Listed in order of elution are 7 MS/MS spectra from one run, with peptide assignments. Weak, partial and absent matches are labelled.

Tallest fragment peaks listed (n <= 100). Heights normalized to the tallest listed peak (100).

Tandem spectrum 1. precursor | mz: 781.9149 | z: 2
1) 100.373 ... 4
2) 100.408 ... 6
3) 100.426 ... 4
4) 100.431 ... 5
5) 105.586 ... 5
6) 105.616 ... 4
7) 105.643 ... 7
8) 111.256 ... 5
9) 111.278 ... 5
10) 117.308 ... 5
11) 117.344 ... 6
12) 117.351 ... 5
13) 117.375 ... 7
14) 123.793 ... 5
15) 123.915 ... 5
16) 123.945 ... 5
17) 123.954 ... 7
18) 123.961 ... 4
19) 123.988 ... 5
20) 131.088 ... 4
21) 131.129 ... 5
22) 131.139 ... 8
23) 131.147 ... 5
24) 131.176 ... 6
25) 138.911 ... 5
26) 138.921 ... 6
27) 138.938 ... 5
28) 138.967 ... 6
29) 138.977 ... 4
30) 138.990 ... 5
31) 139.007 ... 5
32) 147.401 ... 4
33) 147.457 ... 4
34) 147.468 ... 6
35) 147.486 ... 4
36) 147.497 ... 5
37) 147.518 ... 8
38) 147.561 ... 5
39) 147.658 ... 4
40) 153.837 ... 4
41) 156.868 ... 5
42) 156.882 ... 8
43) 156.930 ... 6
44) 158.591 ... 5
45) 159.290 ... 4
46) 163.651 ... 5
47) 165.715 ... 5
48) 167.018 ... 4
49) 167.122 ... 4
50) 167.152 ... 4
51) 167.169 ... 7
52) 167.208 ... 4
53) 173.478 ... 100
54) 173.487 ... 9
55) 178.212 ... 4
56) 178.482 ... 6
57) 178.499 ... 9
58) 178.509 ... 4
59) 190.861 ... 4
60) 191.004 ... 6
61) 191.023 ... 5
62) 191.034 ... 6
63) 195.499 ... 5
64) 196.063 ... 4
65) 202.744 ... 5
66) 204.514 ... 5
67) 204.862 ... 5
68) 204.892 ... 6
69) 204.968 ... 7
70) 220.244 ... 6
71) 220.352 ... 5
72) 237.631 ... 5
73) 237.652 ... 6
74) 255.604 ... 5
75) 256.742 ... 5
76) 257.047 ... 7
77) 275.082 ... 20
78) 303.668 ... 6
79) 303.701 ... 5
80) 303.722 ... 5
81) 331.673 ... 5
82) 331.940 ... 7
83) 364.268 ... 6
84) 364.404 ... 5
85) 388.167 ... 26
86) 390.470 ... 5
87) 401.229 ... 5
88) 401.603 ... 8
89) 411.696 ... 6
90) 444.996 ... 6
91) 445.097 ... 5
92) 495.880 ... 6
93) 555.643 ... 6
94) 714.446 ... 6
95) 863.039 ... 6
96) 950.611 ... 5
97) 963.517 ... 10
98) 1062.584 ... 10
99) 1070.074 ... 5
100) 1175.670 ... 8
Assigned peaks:
388.167  b3
275.082  b2
963.517  y10
1062.584  y11
1175.670  y12
Assignment: NC[+57.0215]LIVSQVGISGSTK 90%
Error: +1.2 ppm | Backbone bonds with an ion: 4 of 14 | Protein match: UDP-3-O-acylglucosamine N-acyltransferase (lpxD, Q729I2) | Precursor neutral mass: 1561.815 Da

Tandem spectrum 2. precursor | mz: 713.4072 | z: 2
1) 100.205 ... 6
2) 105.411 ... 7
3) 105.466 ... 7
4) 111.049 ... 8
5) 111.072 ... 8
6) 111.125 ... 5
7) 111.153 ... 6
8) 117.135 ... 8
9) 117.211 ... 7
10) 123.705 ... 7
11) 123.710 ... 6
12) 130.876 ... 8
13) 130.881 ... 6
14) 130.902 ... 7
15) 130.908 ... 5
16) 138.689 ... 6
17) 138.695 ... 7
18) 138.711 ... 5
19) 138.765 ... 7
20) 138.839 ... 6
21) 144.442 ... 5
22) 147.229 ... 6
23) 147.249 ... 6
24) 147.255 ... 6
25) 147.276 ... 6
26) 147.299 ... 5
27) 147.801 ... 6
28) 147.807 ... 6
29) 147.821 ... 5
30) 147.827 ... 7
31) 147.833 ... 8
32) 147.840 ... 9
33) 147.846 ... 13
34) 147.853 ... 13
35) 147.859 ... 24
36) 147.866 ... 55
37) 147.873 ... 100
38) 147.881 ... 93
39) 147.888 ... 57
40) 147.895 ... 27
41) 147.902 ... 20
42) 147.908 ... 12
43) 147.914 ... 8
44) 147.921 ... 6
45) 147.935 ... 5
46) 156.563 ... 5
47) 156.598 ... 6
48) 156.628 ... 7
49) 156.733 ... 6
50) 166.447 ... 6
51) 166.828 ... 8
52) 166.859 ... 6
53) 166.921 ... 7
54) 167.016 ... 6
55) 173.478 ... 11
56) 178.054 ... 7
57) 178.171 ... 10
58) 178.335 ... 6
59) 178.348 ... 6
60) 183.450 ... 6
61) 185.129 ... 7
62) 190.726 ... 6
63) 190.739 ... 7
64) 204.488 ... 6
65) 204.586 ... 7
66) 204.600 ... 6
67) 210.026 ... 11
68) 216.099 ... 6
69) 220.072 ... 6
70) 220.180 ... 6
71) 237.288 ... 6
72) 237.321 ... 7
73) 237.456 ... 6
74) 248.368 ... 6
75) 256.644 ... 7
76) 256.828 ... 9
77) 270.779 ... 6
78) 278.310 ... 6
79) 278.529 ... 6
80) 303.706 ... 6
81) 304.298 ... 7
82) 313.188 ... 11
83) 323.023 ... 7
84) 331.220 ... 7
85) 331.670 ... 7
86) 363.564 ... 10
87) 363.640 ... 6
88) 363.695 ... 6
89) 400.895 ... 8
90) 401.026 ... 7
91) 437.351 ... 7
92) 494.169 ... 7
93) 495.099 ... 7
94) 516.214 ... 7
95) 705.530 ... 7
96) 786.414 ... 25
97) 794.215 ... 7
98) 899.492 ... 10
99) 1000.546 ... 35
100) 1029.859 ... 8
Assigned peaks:
1000.546  y9
786.414  y7
313.188  b3
899.492  y8
185.129  b2
Assignment: AIQITIASPENIR 90%
Error: +0.8 ppm | Backbone bonds with an ion: 5 of 12 | Protein match: DNA-directed RNA polymerase subunit beta' (rpoC, Q727C6) | Precursor neutral mass: 1424.800 Da

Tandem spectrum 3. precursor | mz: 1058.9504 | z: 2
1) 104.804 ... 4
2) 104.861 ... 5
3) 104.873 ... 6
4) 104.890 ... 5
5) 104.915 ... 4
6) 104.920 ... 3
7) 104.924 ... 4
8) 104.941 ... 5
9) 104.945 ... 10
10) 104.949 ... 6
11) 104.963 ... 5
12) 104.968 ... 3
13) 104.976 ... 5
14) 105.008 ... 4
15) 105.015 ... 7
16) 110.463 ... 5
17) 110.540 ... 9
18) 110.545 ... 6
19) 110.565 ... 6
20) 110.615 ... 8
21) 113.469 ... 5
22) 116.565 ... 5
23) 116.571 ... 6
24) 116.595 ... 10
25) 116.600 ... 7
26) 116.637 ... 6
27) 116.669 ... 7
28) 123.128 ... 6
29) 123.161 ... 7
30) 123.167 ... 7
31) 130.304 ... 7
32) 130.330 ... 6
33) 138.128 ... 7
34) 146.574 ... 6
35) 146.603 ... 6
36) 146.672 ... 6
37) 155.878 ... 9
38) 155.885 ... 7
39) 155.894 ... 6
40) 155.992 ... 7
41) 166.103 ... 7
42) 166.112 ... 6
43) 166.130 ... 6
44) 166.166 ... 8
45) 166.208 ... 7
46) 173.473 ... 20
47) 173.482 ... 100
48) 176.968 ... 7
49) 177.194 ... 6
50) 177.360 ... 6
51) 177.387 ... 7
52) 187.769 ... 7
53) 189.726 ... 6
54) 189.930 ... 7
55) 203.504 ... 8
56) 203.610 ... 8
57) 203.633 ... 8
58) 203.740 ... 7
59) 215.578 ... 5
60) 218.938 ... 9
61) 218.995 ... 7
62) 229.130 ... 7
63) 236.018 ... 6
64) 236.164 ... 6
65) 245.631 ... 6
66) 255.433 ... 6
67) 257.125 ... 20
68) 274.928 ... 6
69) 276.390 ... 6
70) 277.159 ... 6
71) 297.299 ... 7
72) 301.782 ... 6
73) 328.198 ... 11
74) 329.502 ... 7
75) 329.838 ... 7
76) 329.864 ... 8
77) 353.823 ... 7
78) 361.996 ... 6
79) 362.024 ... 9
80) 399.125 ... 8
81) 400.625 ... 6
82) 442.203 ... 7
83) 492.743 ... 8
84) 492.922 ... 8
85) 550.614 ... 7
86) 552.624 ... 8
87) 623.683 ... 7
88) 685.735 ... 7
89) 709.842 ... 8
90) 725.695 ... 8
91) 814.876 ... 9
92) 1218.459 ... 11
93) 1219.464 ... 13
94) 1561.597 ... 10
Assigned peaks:
257.125  b4
1219.464  y10+i
1218.459  y10
1561.597  y13
229.130  a4
Assignment: GAGAVSLDLDGDDDSDFERY 60%
Precursor neutral mass: 2115.886 Da

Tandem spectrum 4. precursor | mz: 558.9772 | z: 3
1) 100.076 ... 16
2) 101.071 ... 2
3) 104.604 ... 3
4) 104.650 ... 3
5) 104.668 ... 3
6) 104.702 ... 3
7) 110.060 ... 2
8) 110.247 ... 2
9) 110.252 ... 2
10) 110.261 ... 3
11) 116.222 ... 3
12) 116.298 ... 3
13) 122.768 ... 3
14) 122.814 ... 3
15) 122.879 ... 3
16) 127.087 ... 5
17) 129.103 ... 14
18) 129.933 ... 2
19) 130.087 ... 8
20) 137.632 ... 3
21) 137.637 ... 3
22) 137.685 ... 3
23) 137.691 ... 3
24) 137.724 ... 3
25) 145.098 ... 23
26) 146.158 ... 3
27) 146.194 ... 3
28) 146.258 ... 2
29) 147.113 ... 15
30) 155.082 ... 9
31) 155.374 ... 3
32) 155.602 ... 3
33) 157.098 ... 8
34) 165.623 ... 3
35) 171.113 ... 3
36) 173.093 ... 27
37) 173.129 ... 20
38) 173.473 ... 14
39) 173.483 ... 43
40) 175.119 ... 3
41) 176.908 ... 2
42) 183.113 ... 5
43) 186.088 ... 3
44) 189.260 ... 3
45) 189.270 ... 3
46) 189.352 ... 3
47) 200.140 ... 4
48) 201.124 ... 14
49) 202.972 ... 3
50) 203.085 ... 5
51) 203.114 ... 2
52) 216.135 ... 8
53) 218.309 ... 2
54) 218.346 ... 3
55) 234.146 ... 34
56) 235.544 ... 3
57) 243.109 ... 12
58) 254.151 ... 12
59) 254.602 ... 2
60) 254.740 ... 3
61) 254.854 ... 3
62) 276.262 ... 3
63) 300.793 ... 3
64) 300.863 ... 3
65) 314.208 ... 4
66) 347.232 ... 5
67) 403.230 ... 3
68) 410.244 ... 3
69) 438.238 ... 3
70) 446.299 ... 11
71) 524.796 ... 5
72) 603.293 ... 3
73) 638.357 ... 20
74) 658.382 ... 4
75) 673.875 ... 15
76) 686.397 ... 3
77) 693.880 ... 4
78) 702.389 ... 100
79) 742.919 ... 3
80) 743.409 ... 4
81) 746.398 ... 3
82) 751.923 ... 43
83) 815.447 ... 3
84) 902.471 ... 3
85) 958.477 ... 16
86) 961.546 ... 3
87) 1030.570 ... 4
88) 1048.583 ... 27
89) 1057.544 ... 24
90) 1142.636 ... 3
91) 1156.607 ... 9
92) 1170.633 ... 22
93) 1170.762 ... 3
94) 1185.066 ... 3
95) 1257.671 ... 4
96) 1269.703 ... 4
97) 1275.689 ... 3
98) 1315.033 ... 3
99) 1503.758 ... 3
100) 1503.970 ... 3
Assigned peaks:
702.389  y13²⁺
751.923  y14²⁺
234.146  y2
173.093  b2
1048.583  y9
145.098  a2
638.357  y11²⁺
173.129  TV-CO internal
673.875  y12²⁺
147.113  y1
201.124  TV internal
129.103  y1-H2O
254.151  b3-H2O
243.109  GAN internal
446.299  y4
155.082  b2-H2O
130.087  y1-NH3
216.135  y2-H2O
157.098  VG internal
347.232  y3
183.113  TV-H2O internal
524.796  y9²⁺
658.382  y6
1030.570  y9-H2O
693.880  y13-NH3²⁺
743.409  y14-NH3²⁺
742.919  y14-H2O²⁺
186.088  AN internal
961.546  y8
Assignment: ATVGANLSFRPDVLSK 99%
Error: -0.2 ppm | Backbone bonds with an ion: 11 of 15 | Protein match: Menaquinone reductase, molybdopterin-binding-like subunit (qrcB, Q72E84) | Precursor neutral mass: 1673.910 Da

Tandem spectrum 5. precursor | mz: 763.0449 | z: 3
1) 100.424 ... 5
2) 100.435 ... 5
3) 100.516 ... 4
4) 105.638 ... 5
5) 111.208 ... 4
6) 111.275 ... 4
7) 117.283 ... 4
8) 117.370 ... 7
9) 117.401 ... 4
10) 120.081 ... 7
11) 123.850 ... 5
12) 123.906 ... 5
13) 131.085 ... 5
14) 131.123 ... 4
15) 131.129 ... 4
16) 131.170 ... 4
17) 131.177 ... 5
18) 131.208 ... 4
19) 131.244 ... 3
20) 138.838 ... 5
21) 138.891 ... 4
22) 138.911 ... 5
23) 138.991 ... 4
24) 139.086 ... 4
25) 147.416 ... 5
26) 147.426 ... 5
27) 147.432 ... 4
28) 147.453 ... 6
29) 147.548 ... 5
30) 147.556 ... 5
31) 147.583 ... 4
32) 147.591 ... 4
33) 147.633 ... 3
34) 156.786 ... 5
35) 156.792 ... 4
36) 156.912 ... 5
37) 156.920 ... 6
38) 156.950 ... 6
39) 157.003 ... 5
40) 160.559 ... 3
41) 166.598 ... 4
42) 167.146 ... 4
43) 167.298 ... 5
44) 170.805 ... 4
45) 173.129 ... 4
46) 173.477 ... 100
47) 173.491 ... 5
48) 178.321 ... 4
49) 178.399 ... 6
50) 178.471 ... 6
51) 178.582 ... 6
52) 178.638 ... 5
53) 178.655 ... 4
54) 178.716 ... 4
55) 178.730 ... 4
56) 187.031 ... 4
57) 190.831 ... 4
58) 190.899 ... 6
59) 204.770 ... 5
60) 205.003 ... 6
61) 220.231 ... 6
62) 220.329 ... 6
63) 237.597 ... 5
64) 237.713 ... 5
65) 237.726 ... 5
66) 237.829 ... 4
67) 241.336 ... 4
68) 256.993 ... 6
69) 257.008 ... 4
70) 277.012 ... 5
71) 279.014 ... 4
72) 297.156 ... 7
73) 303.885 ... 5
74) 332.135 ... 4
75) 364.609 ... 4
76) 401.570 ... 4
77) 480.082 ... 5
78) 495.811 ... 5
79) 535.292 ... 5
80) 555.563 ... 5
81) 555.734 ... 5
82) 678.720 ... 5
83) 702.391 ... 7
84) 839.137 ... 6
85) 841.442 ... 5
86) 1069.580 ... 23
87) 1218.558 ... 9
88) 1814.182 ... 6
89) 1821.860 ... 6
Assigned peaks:
1069.580  y11
1218.558  b11
120.081  immonium F
702.391  y7
178.582  b3-NH3²⁺
535.292  y11²⁺
Assignment: SREEWAASPGFPAQAAQVTGAR 60%
Precursor neutral mass: 2286.113 Da

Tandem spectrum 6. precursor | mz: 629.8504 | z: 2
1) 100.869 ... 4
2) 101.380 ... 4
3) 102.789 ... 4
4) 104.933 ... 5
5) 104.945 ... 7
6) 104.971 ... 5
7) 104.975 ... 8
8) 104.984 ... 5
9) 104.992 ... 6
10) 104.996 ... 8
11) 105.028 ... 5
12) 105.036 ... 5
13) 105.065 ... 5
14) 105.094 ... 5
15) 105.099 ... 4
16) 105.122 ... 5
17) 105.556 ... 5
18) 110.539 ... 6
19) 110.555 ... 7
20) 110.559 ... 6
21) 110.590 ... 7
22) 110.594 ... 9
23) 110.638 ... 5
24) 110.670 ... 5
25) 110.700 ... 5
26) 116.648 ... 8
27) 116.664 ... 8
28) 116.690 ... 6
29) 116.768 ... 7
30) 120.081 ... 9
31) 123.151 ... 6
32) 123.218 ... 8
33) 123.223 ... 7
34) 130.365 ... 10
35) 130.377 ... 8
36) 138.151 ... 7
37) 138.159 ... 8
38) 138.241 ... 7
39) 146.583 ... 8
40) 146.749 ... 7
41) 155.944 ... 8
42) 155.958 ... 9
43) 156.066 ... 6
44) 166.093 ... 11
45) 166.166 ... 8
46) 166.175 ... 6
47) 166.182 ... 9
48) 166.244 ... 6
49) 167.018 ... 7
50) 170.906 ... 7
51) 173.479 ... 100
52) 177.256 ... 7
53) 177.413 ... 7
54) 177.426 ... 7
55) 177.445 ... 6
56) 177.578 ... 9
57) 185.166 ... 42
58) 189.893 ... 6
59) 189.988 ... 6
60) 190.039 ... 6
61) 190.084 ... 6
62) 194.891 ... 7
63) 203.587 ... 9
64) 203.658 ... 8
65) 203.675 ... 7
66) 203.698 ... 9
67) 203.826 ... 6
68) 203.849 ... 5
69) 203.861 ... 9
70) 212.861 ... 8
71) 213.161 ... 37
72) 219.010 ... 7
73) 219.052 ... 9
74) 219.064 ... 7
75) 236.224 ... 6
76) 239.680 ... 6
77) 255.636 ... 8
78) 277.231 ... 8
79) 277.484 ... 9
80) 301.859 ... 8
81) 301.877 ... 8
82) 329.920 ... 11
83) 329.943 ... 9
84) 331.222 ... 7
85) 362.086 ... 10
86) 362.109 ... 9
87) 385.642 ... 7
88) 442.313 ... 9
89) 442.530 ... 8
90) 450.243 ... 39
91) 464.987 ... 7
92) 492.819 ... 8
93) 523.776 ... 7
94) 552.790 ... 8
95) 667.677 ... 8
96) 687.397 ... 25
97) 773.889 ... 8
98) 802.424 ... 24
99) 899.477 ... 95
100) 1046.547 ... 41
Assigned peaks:
899.477  y8
185.166  a2
1046.547  y9
450.243  y8²⁺
213.161  b2
687.397  y6
802.424  y7
120.081  immonium F
523.776  y9²⁺
Assignment: VIFPDGWGLVR 90%
Error: -0.6 ppm | Backbone bonds with an ion: 4 of 10 | Protein match: Phosphomannomutase (DVU_0685, Q72E93) | Precursor neutral mass: 1257.686 Da

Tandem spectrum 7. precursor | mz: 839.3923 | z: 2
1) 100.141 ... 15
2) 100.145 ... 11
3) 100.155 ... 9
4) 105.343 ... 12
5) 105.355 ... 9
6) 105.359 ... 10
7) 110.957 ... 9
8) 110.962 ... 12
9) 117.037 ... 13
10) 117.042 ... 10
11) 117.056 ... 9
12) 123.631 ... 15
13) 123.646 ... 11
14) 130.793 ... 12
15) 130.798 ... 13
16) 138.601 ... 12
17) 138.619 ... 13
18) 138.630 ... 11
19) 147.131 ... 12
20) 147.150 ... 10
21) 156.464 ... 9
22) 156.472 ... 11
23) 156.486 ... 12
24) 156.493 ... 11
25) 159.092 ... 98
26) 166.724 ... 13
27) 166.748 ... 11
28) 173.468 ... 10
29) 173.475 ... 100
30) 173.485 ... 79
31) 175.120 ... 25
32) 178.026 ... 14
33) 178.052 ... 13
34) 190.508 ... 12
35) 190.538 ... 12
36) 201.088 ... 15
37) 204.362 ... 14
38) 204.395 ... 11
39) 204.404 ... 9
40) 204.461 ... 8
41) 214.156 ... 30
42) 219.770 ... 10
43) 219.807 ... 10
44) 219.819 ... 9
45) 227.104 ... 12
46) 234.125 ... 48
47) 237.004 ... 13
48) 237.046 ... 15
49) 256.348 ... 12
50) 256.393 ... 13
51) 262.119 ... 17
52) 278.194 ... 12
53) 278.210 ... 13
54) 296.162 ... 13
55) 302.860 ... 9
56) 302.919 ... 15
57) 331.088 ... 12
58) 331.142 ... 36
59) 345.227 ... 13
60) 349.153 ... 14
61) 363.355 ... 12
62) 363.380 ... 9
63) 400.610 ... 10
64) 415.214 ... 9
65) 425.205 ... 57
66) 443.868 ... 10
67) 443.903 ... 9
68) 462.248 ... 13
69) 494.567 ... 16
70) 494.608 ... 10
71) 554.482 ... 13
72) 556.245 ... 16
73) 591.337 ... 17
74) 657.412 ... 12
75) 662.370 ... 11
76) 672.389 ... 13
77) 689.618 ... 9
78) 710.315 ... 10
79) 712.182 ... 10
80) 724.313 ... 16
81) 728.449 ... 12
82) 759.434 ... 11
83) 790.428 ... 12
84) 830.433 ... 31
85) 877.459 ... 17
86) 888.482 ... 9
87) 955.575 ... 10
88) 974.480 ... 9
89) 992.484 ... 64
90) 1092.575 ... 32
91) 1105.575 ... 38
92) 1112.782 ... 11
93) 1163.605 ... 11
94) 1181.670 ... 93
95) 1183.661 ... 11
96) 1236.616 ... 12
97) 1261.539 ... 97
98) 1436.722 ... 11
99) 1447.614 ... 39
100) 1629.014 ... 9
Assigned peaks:
159.092  immonium W
1261.539  b11
1447.614  b12
724.313  b12²⁺
672.389  b6
462.248  b4
Assignment: RGFTPIDEDDDWIV 90%
Error: +1.1 ppm | Backbone bonds with an ion: 4 of 13 | Protein match: L-glutamate gamma-semialdehyde dehydrogenase (putA, Q725V6) | Precursor neutral mass: 1676.770 Da

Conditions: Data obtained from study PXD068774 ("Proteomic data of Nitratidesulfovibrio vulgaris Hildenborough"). Organism(s): Nitratidesulfovibrio vulgaris str. Hildenborough. Sample conditions: strain: Hildenborough DSM 644; material: whole cell pellet; treatment: no sulfamethoxazole; dose: 0 µM; medium: hydrogen, acetate, sulfate; time: day 31, late stationary phase; extract: tryptic digest of crude extract. For digestion, trypsin was used. Mass spectrometer: Orbitrap Fusion. Fragmentation method: HCD.